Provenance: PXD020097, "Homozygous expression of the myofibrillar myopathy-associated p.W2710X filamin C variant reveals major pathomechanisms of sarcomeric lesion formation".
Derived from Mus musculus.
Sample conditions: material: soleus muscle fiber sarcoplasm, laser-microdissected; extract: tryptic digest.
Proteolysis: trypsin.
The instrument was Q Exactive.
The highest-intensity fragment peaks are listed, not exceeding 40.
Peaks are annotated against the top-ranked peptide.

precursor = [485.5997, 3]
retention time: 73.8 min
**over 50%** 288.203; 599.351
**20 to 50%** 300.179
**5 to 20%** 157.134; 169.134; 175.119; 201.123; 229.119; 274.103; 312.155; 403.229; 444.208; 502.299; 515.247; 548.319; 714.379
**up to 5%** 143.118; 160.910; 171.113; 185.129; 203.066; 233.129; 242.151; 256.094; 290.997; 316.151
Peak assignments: 175.119 y1 +R | 288.203 y2 +L | 403.229 y3 +D | 502.299 y4 +V | 599.351 y5 +P | 300.179 y5^2 | 714.379 y6 +D | 201.123 b2 +IS | 316.151 b3 +D | 143.118 internal-AV-CO | 157.134 internal-AL-CO | 171.113 internal-AV | 185.129 internal-AL | 203.066 internal-SD | 229.119 internal-LD | 242.151 internal-AVA | 256.094 internal-SDA-H2O | 274.103 internal-SDA | 312.155 internal-DPV
Plausible peptides: {"ISDAVAALDPVDLR": 0.99}
Modifications: none; Theoretical neutral mass: 1453.7777 Da; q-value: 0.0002; From protein: Myomesin 2 (Myom2, Q14BI5)